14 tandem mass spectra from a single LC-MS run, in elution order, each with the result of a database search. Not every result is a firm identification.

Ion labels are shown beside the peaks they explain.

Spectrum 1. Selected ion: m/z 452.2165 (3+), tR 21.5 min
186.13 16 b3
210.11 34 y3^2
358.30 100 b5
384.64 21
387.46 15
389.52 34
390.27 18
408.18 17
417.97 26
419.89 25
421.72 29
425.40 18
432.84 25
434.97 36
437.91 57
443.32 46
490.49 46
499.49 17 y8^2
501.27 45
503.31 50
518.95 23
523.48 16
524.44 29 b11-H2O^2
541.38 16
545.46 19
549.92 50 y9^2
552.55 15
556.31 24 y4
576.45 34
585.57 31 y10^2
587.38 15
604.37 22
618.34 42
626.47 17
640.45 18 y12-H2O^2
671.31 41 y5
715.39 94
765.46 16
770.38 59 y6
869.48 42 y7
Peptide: GGAATQVVDHEDR (prob. 95%)

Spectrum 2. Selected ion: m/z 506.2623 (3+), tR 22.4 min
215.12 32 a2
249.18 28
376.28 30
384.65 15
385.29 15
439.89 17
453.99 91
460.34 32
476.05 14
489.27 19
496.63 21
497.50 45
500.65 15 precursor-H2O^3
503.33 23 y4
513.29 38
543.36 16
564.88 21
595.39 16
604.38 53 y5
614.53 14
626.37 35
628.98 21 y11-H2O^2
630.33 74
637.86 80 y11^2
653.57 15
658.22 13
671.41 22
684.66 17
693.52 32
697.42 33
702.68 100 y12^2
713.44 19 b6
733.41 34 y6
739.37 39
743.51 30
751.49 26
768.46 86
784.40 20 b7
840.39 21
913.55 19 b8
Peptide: IEARNEAETSIQR (prob. 95%)

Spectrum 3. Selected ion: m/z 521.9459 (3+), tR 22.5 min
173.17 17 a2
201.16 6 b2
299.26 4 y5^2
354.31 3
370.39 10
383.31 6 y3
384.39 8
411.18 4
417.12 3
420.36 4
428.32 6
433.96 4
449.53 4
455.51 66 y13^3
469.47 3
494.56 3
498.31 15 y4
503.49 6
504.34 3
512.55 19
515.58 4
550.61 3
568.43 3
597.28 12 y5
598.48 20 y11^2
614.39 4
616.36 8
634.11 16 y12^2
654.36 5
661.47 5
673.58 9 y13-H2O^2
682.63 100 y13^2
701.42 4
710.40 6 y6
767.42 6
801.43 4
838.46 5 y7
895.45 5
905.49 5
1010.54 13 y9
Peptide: TVPAGKGDQIVDAHR (prob. 99%)

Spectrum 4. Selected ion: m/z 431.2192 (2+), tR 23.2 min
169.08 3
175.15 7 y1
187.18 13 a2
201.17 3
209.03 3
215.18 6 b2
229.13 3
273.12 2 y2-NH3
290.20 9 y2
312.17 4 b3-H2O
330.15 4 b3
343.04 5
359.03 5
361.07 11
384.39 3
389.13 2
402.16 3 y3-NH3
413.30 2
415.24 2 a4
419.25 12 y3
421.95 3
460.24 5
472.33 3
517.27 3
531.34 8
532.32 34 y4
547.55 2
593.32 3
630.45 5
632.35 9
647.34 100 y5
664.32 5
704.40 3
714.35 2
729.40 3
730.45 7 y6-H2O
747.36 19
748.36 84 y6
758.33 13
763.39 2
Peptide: LTDIEDR (prob. 95%)

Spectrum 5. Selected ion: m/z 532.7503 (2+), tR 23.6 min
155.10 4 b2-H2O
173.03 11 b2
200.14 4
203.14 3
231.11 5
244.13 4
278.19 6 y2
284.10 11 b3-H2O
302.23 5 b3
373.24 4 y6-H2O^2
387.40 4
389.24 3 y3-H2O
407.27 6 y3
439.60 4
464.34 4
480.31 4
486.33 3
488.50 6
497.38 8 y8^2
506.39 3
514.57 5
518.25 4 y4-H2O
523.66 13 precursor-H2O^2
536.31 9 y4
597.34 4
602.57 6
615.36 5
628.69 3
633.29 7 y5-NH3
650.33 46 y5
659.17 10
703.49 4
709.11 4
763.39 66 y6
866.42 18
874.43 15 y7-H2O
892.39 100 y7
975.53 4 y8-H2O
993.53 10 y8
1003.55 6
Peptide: ATEINEEMK (prob. 99%)

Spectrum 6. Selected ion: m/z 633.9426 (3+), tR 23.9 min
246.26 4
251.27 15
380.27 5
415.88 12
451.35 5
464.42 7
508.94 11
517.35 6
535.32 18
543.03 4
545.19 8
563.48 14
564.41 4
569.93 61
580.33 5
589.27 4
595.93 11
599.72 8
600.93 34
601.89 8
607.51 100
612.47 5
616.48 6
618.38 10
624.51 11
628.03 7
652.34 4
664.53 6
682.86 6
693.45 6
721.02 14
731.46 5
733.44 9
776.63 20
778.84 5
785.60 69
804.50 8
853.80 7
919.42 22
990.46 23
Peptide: none found

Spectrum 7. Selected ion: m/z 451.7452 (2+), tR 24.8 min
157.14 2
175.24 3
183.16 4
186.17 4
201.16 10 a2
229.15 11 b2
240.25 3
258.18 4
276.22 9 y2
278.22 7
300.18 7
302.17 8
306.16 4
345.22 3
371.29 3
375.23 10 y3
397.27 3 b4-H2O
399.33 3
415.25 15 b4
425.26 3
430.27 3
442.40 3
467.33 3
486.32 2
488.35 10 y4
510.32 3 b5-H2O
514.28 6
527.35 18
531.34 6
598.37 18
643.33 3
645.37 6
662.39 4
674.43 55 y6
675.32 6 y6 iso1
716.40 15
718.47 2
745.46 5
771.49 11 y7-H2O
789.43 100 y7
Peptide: IDGELVEK (prob. 90%)

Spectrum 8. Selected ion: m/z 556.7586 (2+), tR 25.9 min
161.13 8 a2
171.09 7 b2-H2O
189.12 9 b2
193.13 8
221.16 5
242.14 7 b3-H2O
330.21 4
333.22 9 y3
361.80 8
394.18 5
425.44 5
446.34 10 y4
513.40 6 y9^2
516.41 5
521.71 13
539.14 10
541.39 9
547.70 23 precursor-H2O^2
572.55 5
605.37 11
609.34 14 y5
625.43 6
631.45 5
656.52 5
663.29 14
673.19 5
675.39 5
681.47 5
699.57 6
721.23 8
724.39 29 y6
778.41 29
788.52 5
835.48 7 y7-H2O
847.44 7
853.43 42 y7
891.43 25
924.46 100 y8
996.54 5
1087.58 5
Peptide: STAEDYLGEK (prob. 99%)

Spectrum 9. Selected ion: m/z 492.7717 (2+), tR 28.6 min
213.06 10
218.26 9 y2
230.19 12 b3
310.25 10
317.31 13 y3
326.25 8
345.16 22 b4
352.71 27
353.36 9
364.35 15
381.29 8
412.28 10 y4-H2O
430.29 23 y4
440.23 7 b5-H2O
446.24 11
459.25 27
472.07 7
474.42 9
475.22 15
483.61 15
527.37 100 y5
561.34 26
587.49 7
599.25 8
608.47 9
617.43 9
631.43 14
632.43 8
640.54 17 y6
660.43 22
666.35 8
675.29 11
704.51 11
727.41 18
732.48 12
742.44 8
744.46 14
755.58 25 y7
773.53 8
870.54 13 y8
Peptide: GGDDIPIVAK (prob. 99%)

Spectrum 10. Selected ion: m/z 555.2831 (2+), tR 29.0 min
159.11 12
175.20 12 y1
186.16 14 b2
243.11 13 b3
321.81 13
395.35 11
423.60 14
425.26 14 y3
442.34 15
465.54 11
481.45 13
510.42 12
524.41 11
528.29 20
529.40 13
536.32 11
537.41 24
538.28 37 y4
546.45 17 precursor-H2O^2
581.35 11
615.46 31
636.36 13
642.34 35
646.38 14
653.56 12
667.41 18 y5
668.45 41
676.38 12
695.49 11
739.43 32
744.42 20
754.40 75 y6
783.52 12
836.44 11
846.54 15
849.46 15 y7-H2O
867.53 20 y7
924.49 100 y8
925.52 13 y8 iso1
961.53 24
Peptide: GQGLSELYSR (prob. 98%)

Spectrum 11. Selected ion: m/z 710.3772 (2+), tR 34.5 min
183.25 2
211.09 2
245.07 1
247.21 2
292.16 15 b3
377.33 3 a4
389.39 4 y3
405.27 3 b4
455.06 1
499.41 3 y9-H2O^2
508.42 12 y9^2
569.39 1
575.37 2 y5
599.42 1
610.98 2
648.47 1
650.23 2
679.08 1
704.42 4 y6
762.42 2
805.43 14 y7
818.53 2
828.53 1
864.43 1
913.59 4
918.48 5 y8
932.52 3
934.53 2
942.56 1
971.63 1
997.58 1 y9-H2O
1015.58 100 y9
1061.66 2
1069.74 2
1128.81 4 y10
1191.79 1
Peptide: GAYLPITEADLTR (prob. 99%)

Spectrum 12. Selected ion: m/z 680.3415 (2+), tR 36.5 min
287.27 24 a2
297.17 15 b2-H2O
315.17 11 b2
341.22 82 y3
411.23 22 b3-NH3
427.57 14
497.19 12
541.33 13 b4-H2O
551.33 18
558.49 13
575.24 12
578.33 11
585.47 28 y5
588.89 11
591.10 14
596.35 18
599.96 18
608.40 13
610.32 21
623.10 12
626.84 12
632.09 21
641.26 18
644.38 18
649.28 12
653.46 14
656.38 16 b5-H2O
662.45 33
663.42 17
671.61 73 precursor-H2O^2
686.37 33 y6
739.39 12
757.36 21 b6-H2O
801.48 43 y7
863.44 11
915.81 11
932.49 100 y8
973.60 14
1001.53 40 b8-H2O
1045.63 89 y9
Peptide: QWIMDTPFPPK (prob. 98%)

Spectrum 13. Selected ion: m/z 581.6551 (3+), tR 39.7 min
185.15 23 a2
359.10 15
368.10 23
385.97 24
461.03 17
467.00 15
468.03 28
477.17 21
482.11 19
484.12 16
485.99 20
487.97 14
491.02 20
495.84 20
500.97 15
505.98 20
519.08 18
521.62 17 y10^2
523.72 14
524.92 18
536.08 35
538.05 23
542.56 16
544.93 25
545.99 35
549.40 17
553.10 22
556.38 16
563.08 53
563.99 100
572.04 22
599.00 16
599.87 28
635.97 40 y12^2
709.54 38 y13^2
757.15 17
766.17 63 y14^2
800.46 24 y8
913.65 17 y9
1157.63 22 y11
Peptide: VILFIDELHTMVGAGK (prob. 90%)

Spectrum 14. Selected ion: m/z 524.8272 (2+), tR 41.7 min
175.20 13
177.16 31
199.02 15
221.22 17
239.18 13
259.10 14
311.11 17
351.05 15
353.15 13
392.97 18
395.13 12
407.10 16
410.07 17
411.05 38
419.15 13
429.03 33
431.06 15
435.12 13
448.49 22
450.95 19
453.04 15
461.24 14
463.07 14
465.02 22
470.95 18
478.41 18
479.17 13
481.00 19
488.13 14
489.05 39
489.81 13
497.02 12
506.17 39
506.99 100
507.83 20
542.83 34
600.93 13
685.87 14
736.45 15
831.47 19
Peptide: no peptide assigned

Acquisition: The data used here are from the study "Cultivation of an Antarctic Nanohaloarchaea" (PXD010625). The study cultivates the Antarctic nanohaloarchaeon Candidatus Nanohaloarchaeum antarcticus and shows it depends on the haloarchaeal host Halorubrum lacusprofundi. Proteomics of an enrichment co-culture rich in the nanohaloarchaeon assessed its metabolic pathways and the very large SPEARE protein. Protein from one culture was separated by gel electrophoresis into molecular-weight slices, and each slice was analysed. Recorded for this sample: run type: fraction series; organism: Candidatus Nanohaloarchaeum antarcticus with Halorubrum lacusprofundi (enrichment co-culture); material: cells (whole cell protein extract); extract: SDS-PAGE gel slice, in-gel trypsin digest; fraction: gel slice 95-175 kDa. The proteins were cleaved with trypsin. Data were collected on Orbitrap Fusion Lumos. Fragment tolerance: 0.5 m/z.